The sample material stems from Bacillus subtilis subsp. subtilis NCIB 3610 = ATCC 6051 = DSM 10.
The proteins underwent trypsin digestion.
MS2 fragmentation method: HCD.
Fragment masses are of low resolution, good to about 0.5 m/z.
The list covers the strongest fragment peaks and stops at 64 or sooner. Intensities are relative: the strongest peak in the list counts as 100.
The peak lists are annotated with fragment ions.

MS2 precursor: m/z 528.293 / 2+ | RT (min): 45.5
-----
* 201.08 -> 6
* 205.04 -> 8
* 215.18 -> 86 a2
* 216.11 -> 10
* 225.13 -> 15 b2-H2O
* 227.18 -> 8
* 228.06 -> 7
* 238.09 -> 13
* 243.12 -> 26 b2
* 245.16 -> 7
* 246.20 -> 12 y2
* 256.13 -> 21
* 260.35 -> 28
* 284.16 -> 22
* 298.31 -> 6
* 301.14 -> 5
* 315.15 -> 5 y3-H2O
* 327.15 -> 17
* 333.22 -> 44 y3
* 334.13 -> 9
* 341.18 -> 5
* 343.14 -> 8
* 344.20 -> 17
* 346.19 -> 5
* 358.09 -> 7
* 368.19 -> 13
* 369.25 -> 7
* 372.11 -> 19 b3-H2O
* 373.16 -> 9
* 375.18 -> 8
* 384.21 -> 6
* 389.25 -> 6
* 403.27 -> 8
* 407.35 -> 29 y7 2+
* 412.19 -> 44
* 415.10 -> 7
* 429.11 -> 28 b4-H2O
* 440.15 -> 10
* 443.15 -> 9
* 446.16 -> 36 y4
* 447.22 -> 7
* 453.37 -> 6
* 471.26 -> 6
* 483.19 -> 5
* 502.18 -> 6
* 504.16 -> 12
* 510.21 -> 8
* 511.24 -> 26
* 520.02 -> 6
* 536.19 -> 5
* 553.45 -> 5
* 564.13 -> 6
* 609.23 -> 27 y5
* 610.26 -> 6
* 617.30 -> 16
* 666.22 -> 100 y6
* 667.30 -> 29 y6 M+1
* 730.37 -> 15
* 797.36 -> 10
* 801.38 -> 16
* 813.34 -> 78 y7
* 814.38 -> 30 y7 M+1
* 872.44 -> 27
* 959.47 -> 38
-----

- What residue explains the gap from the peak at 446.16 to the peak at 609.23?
  Peak-to-peak difference 163.07; matches tyrosine (Y), residue mass 163.06.

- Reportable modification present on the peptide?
  Nope.

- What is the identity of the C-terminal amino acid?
  It is lysine (K).

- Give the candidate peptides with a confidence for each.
  ELFGYISVK
Assignment confidence: high, 99%